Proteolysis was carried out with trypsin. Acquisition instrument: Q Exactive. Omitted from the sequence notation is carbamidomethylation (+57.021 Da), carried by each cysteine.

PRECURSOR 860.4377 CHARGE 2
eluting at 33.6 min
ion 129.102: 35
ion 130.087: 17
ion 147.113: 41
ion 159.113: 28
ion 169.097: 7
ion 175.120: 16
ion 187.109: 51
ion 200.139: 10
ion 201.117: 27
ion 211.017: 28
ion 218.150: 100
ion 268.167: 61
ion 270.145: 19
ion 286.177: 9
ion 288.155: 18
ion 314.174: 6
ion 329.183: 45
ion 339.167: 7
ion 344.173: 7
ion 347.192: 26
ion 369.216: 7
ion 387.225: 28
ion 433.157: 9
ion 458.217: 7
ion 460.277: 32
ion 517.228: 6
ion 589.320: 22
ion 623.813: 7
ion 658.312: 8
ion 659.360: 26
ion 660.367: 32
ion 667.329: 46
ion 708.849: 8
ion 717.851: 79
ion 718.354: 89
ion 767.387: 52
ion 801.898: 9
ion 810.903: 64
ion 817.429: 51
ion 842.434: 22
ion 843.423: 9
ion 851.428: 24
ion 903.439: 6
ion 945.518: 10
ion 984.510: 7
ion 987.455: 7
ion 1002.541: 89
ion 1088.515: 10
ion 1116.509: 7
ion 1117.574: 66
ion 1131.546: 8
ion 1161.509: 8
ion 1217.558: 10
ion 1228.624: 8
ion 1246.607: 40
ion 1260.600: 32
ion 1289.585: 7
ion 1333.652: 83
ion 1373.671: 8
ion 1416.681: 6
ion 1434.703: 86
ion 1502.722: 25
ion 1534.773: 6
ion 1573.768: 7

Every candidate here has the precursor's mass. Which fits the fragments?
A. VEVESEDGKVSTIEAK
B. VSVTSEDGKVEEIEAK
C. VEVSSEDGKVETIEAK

Option: B; peptide: VSVTSEDGKVEEIEAK.

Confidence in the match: almost certain, 99%
Peak labels:
| m/z | ion |
|---|---|
| 147.113 | y1 |
| 218.150 | y2 |
| 347.192 | y3 |
| 460.277 | y4 |
| 589.320 | y5 |
| 718.354 | y6 |
| 817.429 | y7 |
| 945.518 | y8 |
| 1002.541 | y9 |
| 1117.574 | y10 |
| 1246.607 | y11 |
| 623.813 | y11^2+ |
| 1333.652 | y12 |
| 667.329 | y12^2+ |
| 1434.703 | y13 |
| 717.851 | y13^2+ |
| 767.387 | y14^2+ |
| 810.903 | y15^2+ |
| 187.109 | b2 |
| 286.177 | b3 |
| 387.225 | b4 |
| 903.439 | b9 |
| 1131.546 | b11 |
| 1260.600 | b12 |
| 1373.671 | b13 |
| 1502.722 | b14 |
| 1573.768 | b15 |
| 129.102 | y1-H2O |
| 130.087 | y1-NH3 |
| 200.139 | y2-H2O |
| 329.183 | y3-H2O |
| 1228.624 | y11-H2O |
| 1416.681 | y13-H2O |
| 708.849 | y13-H2O^2+ |
| 801.898 | y15-H2O^2+ |
| 169.097 | b2-H2O |
| 268.167 | b3-H2O |
| 369.216 | b4-H2O |
| 984.510 | b10-H2O |
| 159.113 | a2 |
| 851.428 | precursor-H2O^2+ |
| 270.145 | int SVT-H2O |
| 288.155 | int SVT |
| 433.157 | int TSED |